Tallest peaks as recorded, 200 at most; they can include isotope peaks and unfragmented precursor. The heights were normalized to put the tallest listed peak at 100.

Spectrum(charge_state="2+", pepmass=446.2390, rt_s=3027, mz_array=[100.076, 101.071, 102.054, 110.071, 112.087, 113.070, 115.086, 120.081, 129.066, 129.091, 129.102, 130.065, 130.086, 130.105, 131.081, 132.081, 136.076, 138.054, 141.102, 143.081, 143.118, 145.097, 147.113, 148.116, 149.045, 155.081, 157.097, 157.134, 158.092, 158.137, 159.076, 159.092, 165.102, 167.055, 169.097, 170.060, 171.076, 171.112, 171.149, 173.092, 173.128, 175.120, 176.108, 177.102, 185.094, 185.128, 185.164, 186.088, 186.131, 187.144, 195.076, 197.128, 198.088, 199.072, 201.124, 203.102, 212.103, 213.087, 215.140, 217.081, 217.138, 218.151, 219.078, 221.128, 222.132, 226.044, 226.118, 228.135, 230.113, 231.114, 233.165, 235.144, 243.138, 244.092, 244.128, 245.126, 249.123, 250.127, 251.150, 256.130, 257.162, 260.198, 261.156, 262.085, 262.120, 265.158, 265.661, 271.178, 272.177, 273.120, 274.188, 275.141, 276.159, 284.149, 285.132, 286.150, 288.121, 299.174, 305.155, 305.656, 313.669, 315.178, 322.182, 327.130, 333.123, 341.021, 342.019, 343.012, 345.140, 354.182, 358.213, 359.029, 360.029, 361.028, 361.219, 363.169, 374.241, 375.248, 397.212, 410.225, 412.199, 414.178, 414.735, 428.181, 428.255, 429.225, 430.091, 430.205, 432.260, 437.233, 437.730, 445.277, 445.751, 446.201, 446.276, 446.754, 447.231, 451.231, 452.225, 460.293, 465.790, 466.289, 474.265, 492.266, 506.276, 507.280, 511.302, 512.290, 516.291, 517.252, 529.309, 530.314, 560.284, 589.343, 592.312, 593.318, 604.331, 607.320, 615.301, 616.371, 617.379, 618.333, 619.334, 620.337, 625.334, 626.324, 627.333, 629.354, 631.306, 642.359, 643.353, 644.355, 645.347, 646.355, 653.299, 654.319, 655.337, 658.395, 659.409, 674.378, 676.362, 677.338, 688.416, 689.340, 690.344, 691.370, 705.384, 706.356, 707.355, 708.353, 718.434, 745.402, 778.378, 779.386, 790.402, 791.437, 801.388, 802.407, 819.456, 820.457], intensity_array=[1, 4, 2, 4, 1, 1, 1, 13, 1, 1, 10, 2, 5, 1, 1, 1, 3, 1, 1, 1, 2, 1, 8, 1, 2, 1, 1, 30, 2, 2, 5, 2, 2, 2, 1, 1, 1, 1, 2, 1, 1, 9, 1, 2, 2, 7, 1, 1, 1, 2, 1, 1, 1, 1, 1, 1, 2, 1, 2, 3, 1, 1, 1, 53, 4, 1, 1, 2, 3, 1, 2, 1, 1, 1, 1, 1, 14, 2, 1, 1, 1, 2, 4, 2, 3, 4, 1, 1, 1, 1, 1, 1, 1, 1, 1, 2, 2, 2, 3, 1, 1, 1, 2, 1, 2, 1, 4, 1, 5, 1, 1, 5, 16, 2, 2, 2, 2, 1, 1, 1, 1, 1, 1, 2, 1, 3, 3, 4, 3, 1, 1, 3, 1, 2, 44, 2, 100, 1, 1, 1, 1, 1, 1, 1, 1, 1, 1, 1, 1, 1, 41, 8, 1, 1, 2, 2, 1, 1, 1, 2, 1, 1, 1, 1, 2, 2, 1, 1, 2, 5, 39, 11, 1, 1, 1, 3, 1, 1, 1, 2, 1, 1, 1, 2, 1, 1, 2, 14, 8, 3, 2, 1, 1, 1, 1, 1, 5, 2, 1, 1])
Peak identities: R-NH3 immonium = 112.087 | F immonium = 120.081 | internal AS-CO = 131.081 | internal PA-CO = 141.102 | y1-NH3 = 158.092 | internal AS = 159.076 | internal PA = 169.097 | y1 = 175.120 | internal NP = 212.103 | a2 = 221.128 | a2 13C = 222.132 | b2 = 249.123 | b2 13C = 250.127 | internal PAS = 256.130 | y2-NH3 = 257.162 | internal FN = 262.120 | y5++ = 265.158 | y5++ 13C = 265.661 | y2 = 274.188 | y6-NH3++ = 313.669 | y6++ = 322.182 | y3 = 361.219 | b3 = 363.169 | y4 = 432.260 | precursor-H2O++ = 437.233 | y5-H2O = 511.302 | y5 = 529.309 | y5 13C = 530.314 | y6-NH3 = 626.324 | y6-NH3 13C = 627.333 | y6 = 643.353 | y6 13C = 644.355
Top candidate: TFNPASVR
Conf.: confident
Mods: none
Calculated monoisotopic mass: 890.4610 Da
Matched intensity: 33%
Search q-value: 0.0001
Neutral mass: 890.463 Da

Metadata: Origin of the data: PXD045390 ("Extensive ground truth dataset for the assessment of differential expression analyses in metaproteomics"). Protease used: trypsin. The measurements used Orbitrap Exploris 480 as the mass spectrometer and HCD for fragmentation.